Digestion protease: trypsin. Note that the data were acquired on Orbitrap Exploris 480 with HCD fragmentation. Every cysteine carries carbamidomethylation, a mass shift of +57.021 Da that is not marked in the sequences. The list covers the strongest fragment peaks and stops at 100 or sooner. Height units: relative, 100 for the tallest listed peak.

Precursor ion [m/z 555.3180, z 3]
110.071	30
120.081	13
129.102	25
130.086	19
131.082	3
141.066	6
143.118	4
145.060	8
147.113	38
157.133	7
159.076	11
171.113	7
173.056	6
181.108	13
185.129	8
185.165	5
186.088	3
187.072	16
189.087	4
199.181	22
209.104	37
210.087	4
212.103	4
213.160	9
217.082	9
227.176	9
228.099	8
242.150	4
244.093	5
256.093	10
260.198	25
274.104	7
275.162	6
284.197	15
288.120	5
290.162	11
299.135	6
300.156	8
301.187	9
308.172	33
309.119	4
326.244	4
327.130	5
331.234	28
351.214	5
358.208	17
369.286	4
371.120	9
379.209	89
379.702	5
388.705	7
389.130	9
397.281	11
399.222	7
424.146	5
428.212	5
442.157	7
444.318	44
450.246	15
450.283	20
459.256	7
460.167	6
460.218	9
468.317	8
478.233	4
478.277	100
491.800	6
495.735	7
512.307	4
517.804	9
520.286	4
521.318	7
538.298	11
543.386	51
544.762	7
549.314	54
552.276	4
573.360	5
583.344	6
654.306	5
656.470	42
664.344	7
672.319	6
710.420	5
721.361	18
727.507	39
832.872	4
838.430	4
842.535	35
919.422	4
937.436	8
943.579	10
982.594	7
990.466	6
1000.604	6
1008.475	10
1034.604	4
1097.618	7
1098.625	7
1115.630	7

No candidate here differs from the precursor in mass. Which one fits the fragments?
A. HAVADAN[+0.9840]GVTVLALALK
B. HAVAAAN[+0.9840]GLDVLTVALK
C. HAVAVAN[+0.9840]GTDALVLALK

Option C. Compare the matched b and y ions: 9 for A, 7 for B and 21 for C.

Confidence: high, 99%
Fragment matches: {"147.113": "y1 +K", "260.198": "y2 +L", "331.234": "y3 +A", "444.318": "y4 +L", "543.386": "y5 +V", "656.470": "y6 +L", "727.507": "y7 +A", "842.535": "y8 +D", "943.579": "y9 +T", "1000.604": "y10 +G", "1115.630": "y11 +N[+0.9840]", "209.104": "b2 +HA", "308.172": "b3 +V", "379.209": "b4 +A", "478.277": "b5 +V", "549.314": "b6 +A", "275.162": "b6²⁺", "664.344": "b7 +N[+0.9840]", "721.361": "b8 +G", "937.436": "b10 +TD", "1008.475": "b11 +A", "129.102": "y1-H2O", "130.086": "y1-NH3", "982.594": "y10-H2O", "491.800": "y10-H2O²⁺", "1097.618": "y11-H2O", "290.162": "b3-H2O", "919.422": "b10-H2O", "460.218": "b10-H2O²⁺", "990.466": "b11-H2O", "495.735": "b11-H2O²⁺", "552.276": "b12-H2O²⁺", "181.108": "a2", "351.214": "a4", "450.283": "a5", "521.318": "a6", "131.082": "int. GT-CO", "141.066": "int. GT-H2O", "143.118": "int. AV-CO", "145.060": "int. N[+0.9840]G-CO", "157.133": "int. AL-CO", "159.076": "int. GT", "171.113": "int. AV", "173.056": "int. N[+0.9840]G", "185.129": "int. AL", "185.165": "int. LV-CO", "187.072": "int. AN[+0.9840]", "189.087": "int. TD-CO", "213.160": "int. LV", "217.082": "int. TD", "242.150": "int. AVA", "244.093": "int. AN[+0.9840]G", "256.093": "int. N[+0.9840]GT-H2O", "274.104": "int. N[+0.9840]GT", "284.197": "int. ALV", "288.120": "int. TDA", "300.156": "int. DAL", "326.244": "int. LVL", "389.130": "int. N[+0.9840]GTD", "397.281": "int. ALVL", "399.222": "int. DALV", "110.071": "immonium H", "1098.625": "y11-H2O 13C"}